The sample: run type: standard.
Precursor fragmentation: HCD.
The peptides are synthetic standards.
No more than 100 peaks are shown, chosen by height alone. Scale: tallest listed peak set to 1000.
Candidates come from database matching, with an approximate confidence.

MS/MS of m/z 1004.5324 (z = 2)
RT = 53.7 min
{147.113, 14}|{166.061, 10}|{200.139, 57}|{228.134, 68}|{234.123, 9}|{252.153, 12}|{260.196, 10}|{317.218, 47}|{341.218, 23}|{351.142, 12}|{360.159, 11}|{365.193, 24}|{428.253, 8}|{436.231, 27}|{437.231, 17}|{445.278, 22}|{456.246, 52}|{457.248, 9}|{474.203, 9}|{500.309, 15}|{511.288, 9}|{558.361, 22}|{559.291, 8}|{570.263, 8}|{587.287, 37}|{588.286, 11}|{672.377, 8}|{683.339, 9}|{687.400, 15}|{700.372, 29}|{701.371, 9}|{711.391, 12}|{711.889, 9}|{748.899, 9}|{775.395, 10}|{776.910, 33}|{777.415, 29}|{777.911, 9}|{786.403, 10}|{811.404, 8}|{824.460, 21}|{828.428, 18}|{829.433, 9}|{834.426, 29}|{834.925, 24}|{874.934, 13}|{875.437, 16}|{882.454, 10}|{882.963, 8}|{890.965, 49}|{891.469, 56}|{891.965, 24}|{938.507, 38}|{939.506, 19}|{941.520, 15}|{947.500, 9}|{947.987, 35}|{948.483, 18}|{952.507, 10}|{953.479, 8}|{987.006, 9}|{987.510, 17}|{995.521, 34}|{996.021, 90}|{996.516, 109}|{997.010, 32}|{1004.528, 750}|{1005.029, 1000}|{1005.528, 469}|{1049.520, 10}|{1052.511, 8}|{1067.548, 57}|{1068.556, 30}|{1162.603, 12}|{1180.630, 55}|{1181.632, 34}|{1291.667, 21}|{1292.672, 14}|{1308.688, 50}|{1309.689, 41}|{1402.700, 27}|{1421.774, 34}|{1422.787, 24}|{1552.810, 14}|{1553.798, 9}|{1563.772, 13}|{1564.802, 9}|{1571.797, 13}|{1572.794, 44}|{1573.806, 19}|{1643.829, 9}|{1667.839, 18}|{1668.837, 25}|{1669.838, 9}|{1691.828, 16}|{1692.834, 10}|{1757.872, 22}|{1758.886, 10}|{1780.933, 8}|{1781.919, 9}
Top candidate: NILDMLQLENHELQGLK [secure]
Precursor mass error: +2.2 ppm | Cleavages seen: 16 of 16 | Precursor neutral mass: 2007.050 Da
Explained peaks: {"147.113": "y1", "200.139": "a2", "228.134": "b2", "260.196": "y2", "317.218": "y3", "341.218": "b3", "360.159": "internal-LDM", "428.253": "y4-17", "445.278": "y4", "456.246": "b4", "457.248": "b4 isotope", "558.361": "y5", "559.291": "a5", "570.263": "b5-17", "587.287": "b5", "588.286": "b5 isotope", "672.377": "a6", "683.339": "b6-17", "687.400": "y6", "700.372": "b6", "701.371": "b6 isotope", "711.391": "y12^2+", "711.889": "y12^2+ isotope", "776.910": "y13^2+", "777.415": "y13^2+ isotope", "777.911": "y13^2+ 2nd isotope", "811.404": "b7-17", "824.460": "y7", "828.428": "b7", "829.433": "b7 isotope", "834.426": "y14^2+", "834.925": "y14^2+ isotope", "874.934": "b15^2+", "875.437": "b15^2+ isotope", "882.454": "y15-17^2+", "882.963": "y15-17^2+ isotope", "890.965": "y15^2+", "891.469": "y15^2+ isotope", "891.965": "y15^2+ 2nd isotope", "938.507": "y8", "939.506": "y8 isotope", "941.520": "b8", "947.500": "y16^2+", "995.521": "p-18^2+", "996.021": "p-17^2+", "996.516": "p-17^2+ isotope", "997.010": "p-17^2+ 2nd isotope", "1004.528": "p^2+", "1005.029": "p^2+ isotope", "1005.528": "p^2+ 2nd isotope", "1067.548": "y9", "1068.556": "y9 isotope", "1180.630": "y10", "1181.632": "y10 isotope", "1291.667": "y11-17", "1292.672": "y11-17 isotope", "1308.688": "y11", "1309.689": "y11 isotope", "1421.774": "y12", "1422.787": "y12 isotope", "1552.810": "y13", "1563.772": "b13", "1667.839": "y14", "1668.837": "y14 isotope", "1669.838": "y14 2nd isotope", "1691.828": "b14", "1692.834": "b14 isotope", "1780.933": "y15"}